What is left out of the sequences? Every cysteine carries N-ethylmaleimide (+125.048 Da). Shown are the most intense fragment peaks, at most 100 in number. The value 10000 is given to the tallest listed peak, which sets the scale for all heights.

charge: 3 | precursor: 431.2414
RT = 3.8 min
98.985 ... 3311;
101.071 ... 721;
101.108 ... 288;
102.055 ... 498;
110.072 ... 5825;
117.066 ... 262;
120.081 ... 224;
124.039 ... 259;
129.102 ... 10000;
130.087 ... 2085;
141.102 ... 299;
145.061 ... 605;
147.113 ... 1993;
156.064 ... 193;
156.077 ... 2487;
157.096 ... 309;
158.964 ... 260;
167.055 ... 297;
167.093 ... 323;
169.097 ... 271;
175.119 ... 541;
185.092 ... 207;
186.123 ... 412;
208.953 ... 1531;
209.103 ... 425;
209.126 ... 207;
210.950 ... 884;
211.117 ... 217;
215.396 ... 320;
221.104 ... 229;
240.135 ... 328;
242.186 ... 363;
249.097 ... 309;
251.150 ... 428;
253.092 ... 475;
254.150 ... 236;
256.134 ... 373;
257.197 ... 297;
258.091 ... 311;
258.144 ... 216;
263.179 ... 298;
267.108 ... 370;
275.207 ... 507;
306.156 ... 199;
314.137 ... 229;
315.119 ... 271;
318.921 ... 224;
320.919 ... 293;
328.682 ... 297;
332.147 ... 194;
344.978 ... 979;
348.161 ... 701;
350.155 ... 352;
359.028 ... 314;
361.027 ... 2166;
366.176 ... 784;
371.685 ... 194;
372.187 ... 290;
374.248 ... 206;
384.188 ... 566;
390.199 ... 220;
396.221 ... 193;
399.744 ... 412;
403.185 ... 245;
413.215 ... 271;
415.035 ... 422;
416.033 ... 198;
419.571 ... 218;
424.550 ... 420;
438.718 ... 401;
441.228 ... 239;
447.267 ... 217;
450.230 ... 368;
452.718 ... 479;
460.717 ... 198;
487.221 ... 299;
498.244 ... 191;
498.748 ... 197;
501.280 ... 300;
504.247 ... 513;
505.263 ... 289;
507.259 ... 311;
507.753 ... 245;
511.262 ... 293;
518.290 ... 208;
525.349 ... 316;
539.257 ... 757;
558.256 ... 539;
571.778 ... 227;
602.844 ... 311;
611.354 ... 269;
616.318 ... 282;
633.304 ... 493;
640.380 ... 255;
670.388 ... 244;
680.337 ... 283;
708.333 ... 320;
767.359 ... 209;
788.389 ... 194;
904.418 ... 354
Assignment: SGKEHIDHIKK (firm)
Elemental formula: C56H94N18O17
Error: -1.6 ppm
Share of listed intensity explained: 46%
Observed mass: 1290.702 Da
Order not fixed by the main ion series: K3-H5
Peaks accounted for:
Imm-K 101.108
Imm-E 102.055
Imm-H 110.072
a2 117.066
y1-H2O 129.102
y1-NH3 130.087
b2 145.061
y1 147.113
b3-NH3 256.134
y2-H2O 257.197
y4^2 263.179
y2 275.207
internal HID 366.176
b7^2 384.188
b8^2 452.718
y8-H2O^2 501.280
a5 511.262
y4 525.349
b5 539.257
y10^2 602.844
y5 640.380
b7 767.359
b8 904.418

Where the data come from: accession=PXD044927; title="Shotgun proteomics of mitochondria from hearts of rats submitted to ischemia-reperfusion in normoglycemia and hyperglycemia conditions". The origin of the sample is Rattus norvegicus. Study of how hyperglycemia affects heart sensitivity to ischemia-reperfusion. Isolated rat hearts were perfused ex vivo with normoglycemic or hyperglycemic Krebs-Henseleit buffer and submitted to ischemia-reperfusion, and cardiac mitochondria were analysed by label-free shotgun proteomics. The proteins underwent trypsin digestion. Spectrometer: Q Exactive HF.